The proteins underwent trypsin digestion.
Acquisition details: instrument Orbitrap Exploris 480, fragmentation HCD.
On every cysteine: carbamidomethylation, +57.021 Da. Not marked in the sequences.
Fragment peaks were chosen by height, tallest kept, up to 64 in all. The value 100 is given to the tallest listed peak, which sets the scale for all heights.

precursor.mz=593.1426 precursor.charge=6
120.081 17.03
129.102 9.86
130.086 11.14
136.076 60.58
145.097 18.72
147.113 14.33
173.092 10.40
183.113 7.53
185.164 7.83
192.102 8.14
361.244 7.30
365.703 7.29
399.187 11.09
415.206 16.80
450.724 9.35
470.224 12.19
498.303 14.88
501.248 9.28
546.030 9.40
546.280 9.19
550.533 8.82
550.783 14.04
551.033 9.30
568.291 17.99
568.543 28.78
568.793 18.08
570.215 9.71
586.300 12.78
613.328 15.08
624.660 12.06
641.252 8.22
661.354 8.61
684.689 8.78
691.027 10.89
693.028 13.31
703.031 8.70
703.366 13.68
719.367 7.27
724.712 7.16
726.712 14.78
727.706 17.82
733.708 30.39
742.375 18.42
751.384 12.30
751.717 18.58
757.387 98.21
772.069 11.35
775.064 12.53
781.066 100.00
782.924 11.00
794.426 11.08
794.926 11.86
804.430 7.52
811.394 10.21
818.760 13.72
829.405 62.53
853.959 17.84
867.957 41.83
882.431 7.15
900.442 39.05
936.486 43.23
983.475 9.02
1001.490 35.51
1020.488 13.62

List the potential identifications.
YTLRSHFDGVRALAFHPTEAALVTASEDHTLK
Assignment confidence: 99%

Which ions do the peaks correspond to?
120.081 = immonium F; 129.102 = y1-H2O; 130.086 = y1-NH3; 136.076 = immonium Y; 145.097 = TA-CO internal; 147.113 = y1; 173.092 = TA internal; 361.244 = y3; 399.187 = PTEA internal; 415.206 = y7^2+; 450.724 = y8^2+; 470.224 = PTEAA internal; 498.303 = y4; 501.248 = y9^2+; 550.783 = y10^2+; 613.328 = y5; 624.660 = b16^3+; 733.708 = b19^3+; 742.375 = y6; 757.387 = b20^3+; 781.066 = b21^3+; 794.426 = b14^2+; 794.926 = b14^2+ M+1; 811.394 = y7-H2O; 818.760 = b22^3+; 829.405 = y7; 867.957 = b15^2+; 882.431 = y8-H2O; 900.442 = y8; 936.486 = b16^2+; 983.475 = y9-H2O; 1001.490 = y9; 1020.488 = b8

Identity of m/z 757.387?
m/z 757.387 = b20^3+; the first 20 residues (YTLRSHFDGVRALAFHPTEA), charge 3+.